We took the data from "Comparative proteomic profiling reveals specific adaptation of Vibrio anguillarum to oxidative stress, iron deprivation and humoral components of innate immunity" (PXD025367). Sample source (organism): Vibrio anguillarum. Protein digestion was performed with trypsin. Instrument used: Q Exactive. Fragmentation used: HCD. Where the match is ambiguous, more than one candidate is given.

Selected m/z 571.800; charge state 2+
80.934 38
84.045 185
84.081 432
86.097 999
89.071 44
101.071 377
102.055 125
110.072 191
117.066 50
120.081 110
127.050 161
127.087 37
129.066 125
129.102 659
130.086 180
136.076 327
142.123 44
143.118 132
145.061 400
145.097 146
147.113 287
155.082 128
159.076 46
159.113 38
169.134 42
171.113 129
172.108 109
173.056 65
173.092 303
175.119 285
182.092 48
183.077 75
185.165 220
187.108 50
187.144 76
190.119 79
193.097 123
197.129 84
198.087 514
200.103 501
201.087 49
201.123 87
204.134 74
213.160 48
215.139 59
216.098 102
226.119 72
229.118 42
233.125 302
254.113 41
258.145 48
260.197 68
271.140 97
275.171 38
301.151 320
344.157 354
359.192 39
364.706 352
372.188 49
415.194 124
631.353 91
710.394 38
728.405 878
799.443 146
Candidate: (+43.01)-TAQAPGGTGALR [0.90]
Modifications: carbamylation on the N-terminus
Chemical formula: C46H79N17O17
Calculated monoisotopic mass: 1141.5840 Da
Cleavages seen: 6 of 11
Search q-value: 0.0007
Neutral mass: 1141.585 Da
Stretches of unproven order: G6-L11
What each peak is: imm. Q-NH3 at 84.045, imm. L/I at 86.097, imm. Q at 101.071, a1 at 117.066, b1 at 145.061, y1 at 175.119, b2-H2O at 198.087, b2 at 216.098, APG internal at 226.119, AQA internal at 271.140, b3 at 344.157, y8^2 at 364.706, b4 at 415.194, y7 at 631.353, y8-H2O at 710.394, y8 at 728.405, y9 at 799.443